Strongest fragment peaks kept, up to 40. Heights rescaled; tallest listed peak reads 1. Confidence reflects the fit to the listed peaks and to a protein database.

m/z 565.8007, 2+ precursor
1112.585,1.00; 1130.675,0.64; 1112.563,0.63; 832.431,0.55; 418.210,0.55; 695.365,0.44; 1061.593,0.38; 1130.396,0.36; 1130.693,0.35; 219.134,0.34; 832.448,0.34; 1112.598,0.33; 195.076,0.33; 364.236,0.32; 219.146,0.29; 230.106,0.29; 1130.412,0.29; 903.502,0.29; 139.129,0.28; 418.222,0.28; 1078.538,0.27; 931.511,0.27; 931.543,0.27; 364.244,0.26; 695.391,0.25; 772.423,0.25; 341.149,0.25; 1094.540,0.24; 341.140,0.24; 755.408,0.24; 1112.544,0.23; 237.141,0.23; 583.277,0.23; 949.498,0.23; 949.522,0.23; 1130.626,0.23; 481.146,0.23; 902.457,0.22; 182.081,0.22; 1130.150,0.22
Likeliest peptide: QETQLIHVY, highly likely, 90%
Calculated mass: 1129.5768 Da
Mass error: +8.9 ppm
Explained intensity: 27%
Bonds covered: 3 of 8
Neutral mass: 1129.587 Da
Residues whose order the peaks leave open: Q1-T3, Q4-I6, H7-V8
Matched peaks: y(1) (182.08); b(3)-H2O (341.15); int LIH (364.24); y(3) (418.21); b(5)-NH3 (583.28); b(6)-H2O (695.37); y(6)-NH3 (755.41); y(6) (772.42); b(7)-H2O (832.43); b(8)-H2O (931.51); b(8) (949.52)

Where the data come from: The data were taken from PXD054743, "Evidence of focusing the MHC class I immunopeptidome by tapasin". Material from Homo sapiens was analysed. The sample: strain: LCL 721.220; material: B-lymphoblast cell line; genotype: HLA-B*44:02 with tapasin; extract: MHC class I immunoaffinity purified peptides, acid eluted; fraction: 7. A protease was not used on the sample before the peptides were measured. Instrument used: TripleTOF 5600.